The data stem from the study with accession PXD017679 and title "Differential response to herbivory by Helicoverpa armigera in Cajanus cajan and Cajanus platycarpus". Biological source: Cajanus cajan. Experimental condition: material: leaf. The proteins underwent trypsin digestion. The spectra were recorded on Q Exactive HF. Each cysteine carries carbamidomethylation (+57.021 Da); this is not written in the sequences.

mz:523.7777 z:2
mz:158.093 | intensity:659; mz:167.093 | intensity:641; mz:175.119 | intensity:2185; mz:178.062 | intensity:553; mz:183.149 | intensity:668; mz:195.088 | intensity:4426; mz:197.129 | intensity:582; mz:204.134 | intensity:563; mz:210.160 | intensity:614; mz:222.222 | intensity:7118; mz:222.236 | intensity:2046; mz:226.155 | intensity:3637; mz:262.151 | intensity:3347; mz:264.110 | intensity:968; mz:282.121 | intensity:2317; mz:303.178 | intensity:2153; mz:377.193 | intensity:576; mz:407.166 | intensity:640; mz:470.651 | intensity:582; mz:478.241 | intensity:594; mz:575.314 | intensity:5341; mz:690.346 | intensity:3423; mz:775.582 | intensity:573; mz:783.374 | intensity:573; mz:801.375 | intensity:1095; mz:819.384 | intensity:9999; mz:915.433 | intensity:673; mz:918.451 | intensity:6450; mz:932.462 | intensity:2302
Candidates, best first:
* KVEDAIESR (99%)
Chemical formula: C43H75N13O17 | Precursor mass error: +0.4 ppm | Explained intensity: 51% | Protein: Metacaspase-4 (KK1_040215, A0A151R7P9) | Protein positions: 180-188 | Organism: Cajanus cajan
Fragment matches:
819.384: y7
918.451: y8
575.314: y5
690.346: y6
262.151: y2
175.119: y1
801.375: y7-H2O
158.093: y1-NH3
210.160: b2-H2O